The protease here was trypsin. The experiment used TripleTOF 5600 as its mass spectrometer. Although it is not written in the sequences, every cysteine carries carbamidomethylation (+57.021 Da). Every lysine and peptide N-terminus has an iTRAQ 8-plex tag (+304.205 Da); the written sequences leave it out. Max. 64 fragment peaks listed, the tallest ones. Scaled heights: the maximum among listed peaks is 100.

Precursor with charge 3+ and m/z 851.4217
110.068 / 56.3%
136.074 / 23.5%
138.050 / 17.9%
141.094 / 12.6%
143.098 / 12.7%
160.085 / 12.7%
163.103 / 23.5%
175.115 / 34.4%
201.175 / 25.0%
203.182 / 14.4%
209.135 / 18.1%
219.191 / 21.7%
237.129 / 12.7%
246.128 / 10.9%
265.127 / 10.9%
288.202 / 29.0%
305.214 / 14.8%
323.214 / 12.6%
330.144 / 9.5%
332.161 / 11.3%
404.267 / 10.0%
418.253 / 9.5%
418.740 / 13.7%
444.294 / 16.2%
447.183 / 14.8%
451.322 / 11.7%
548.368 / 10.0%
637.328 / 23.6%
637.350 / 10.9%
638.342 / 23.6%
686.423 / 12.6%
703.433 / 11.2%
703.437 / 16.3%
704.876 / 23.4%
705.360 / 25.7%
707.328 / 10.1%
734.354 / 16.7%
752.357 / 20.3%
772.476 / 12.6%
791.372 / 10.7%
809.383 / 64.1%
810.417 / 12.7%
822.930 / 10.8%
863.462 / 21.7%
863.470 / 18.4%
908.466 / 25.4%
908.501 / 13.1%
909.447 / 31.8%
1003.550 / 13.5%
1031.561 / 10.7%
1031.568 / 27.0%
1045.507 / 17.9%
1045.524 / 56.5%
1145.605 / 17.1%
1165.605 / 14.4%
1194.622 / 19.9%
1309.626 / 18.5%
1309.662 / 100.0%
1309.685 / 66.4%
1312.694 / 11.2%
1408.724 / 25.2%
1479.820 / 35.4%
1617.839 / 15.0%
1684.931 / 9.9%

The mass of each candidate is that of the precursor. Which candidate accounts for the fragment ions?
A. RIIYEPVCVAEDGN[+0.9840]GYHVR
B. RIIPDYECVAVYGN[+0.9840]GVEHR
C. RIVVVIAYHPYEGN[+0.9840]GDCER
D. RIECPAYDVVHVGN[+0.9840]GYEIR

D, which is RIECPAYDVVHVGN[+0.9840]GYEIR. Count the b and y ions that match: 0 for A, 0 for B, 0 for C and 13 for D.

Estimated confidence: 0.98
Labelled peaks:
  136.074 immonium Y
  288.202 y(2)
  305.214 whole tag
  332.161 internal PAY
  637.328 y(5)
  686.423 b(3)-NH3
  703.437 b(3)
  704.876 b(9)++
  734.354 y(6)-H2O
  752.357 y(6)
  791.372 y(7)-H2O
  809.383 y(7)
  822.930 b(11)++
  863.462 b(12)-H2O++
  863.470 b(4)
  1031.561 b(6)
  1045.507 y(9)
  1194.622 b(7)
  1309.662 b(8)
  1408.724 b(9)